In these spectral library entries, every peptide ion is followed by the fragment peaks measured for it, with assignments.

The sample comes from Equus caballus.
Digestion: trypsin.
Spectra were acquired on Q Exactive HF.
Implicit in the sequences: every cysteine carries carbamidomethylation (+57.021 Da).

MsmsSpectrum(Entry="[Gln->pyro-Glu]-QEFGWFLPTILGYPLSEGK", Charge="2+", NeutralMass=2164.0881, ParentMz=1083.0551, Mz=np.array([132.081, 132.148, 140.561, 147.062, 159.092, 163.569, 170.559, 181.098, 183.150, 187.087, 193.618, 198.103, 199.108, 204.135, 205.097, 211.145, 216.114, 244.096, 244.109, 274.118, 294.182, 298.176, 303.766, 306.160, 312.193, 315.167, 323.678, 335.294, 360.156, 363.182, 364.877, 372.224, 376.480, 385.983, 388.151, 391.178, 391.298, 420.209, 427.221, 445.173, 502.198, 514.194, 529.208, 585.247, 603.258, 612.335, 613.240, 627.352, 630.348, 631.200, 631.253, 645.359, 778.320, 793.408, 850.438, 851.428, 963.516, 1274.705, 1387.783, 1750.629]), abundance=np.array([10.64, 2.49, 2.20, 2.66, 84.18, 2.84, 2.29, 5.11, 5.07, 2.81, 2.62, 2.52, 5.59, 12.08, 3.19, 5.80, 6.29, 2.89, 26.68, 2.81, 9.50, 3.00, 15.19, 2.82, 5.09, 2.91, 3.03, 2.88, 4.04, 6.06, 3.90, 3.41, 2.92, 2.83, 25.54, 21.37, 2.92, 18.24, 4.57, 53.71, 3.59, 6.15, 3.49, 4.50, 52.83, 4.61, 2.63, 2.82, 100.00, 4.64, 78.03, 3.55, 14.94, 12.07, 24.41, 5.45, 15.73, 41.43, 4.79, 3.10]), ion=["", "", "", "", "Imm-W", "", "", "internal PT-H2O", "internal LP-CO", "", "", "", "internal PT", "y2", "internal FG", "internal LP", "internal GW-CO", "", "internal GW", "", "internal LPT-H2O", "internal PLS", "", "", "internal LPT", "y3-H2O", "", "", "a3", "", "", "", "", "", "b3", "internal FGW", "", "y4", "internal PLSE", "b4", "", "", "", "", "a5", "y6-H2O", "b5-H2O", "", "y6", "", "b5", "internal PTILGY", "b6", "y7", "y8", "", "y9", "y12", "y13", ""])
Assignment confidence: 99%

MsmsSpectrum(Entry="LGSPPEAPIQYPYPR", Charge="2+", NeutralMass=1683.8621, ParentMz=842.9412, Mz=np.array([133.043, 136.076, 138.056, 139.087, 140.700, 141.102, 147.076, 147.113, 157.097, 169.097, 170.093, 171.113, 175.119, 178.054, 183.150, 186.124, 193.411, 195.113, 197.465, 197.477, 197.487, 199.108, 201.123, 211.145, 212.139, 214.119, 227.103, 242.114, 244.338, 255.146, 258.146, 261.471, 264.135, 272.173, 298.140, 303.752, 303.768, 319.172, 324.155, 325.189, 326.156, 339.202, 367.197, 395.192, 457.249, 500.438, 516.312, 532.288, 588.277, 634.320, 695.349, 714.368, 714.871, 739.507, 760.529, 823.413, 955.122, 1033.551, 1045.457, 1104.588, 1215.616, 1233.625, 1330.682, 1380.487]), abundance=np.array([4.79, 5.95, 6.68, 7.14, 6.43, 6.95, 7.34, 12.60, 20.86, 5.59, 4.86, 8.76, 11.98, 7.29, 5.46, 9.19, 4.72, 18.76, 10.62, 24.82, 5.67, 7.42, 6.28, 8.46, 5.97, 7.24, 26.00, 5.69, 4.97, 8.12, 8.84, 5.08, 9.58, 20.81, 23.24, 16.96, 5.31, 5.87, 20.37, 7.59, 5.51, 7.15, 5.24, 17.52, 5.38, 5.65, 5.35, 30.13, 5.57, 6.34, 23.32, 7.03, 12.18, 5.54, 5.39, 9.89, 5.89, 100.00, 5.76, 40.45, 5.14, 11.69, 66.41, 5.64]), ion=["", "Imm-Y", "", "", "", "internal AP-CO", "", "", "", "internal AP", "", "b2", "y1", "", "internal PI-CO", "", "", "internal PP", "", "", "", "internal PE-CO", "", "internal PI", "", "", "internal PE", "internal GSP", "", "y2-NH3", "b3", "", "", "y2", "internal PEA", "", "", "", "internal PPE", "", "", "internal PIQ", "", "internal PPEA", "", "", "", "y4", "", "b7-H2O", "y5", "y12 2+", "y12 2+ isotope", "", "", "y6", "", "y8", "", "y9", "y10-H2O", "y10", "y11", ""])
Assignment confidence: 99%